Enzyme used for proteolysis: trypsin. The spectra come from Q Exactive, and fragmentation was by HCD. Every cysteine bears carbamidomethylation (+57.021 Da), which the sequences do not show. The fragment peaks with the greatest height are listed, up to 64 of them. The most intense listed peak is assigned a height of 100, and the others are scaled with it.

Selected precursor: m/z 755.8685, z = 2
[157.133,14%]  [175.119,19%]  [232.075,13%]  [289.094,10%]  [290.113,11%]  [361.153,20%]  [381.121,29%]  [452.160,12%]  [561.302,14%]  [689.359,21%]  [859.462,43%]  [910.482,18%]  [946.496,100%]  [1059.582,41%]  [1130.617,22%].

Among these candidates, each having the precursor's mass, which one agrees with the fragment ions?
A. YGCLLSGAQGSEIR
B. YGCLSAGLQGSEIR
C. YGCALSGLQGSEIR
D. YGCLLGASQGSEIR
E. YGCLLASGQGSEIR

C. b and y ions matched in the spectrum: 5 for A, 6 for B, 9 for C, 5 for D and 5 for E.

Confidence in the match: high, 99%
Explained peaks: 175.119 [y1]; 561.302 [y5]; 689.359 [y6]; 859.462 [y8]; 946.496 [y9]; 1059.582 [y10]; 1130.617 [y11]; 381.121 [b3]; 452.160 [b4]; 232.075 [internal CA]; 289.094 [internal GCA]